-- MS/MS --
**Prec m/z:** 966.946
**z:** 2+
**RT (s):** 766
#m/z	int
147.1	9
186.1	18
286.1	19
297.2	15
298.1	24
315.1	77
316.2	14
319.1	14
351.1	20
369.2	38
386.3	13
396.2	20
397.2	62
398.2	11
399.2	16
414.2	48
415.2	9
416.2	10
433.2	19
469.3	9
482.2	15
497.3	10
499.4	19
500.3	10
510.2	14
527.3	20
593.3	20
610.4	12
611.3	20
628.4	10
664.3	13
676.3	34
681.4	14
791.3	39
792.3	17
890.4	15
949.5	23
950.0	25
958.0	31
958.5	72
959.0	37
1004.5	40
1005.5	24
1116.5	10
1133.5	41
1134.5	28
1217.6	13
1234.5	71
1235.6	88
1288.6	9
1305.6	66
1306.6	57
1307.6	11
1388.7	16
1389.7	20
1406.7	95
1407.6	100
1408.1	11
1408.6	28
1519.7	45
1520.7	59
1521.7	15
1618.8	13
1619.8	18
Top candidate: QGEVLTATENVDNENGDK
Chance of being right: 99%
Calculated monoisotopic mass: 1931.8708 Da | Matched intensity: 68% | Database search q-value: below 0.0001 | Species: Nitrosopumilus maritimus
What each peak is:
* 147.1 = y1 +K
* 319.1 = y3 +GD
* 433.2 = y4 +N
* 676.3 = y6 +NE
* 791.3 = y7 +D
* 890.4 = y8 +V
* 1004.5 = y9 +N
* 1133.5 = y10 +E
* 1234.5 = y11 +T
* 1305.6 = y12 +A
* 1406.7 = y13 +T
* 1519.7 = y14 +L
* 1618.8 = y15 +V
* 186.1 = b2 +QG
* 315.1 = b3 +E
* 414.2 = b4 +V
* 527.3 = b5 +L
* 628.4 = b6 +T
* 416.2 = y4-NH3
* 1116.5 = y10-NH3
* 1217.6 = y11-NH3
* 1288.6 = y12-NH3
* 1388.7 = y13-H2O
* 1389.7 = y13-NH3
* 297.2 = b3-H2O
* 298.1 = b3-NH3
* 396.2 = b4-H2O
* 397.2 = b4-NH3
* 510.2 = b5-NH3
* 610.4 = b6-H2O
* 611.3 = b6-NH3
* 681.4 = b7-H2O
* 386.3 = a4
* 499.4 = a5
* 958.0 = parent-H2O 2+
* 398.2 = b4-NH3 M+1
* 792.3 = y7 M+1
* 1005.5 = y9 M+1
* 1134.5 = y10 M+1
* 1306.6 = y12 M+1
* 1407.6 = y13 M+1

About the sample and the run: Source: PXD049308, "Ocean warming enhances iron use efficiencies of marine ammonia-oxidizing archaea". The sample material stems from Nitrosopumilus maritimus SCM1. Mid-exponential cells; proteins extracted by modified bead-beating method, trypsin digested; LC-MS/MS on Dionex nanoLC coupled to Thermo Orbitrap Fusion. Experimental condition: strain: SCM1; material: whole cells; medium: trace metal clean medium with 1 mM ammonia. Peptides were produced with trypsin as the protease. Instrument: Orbitrap Fusion. Fragment tolerance: 0.5 m/z.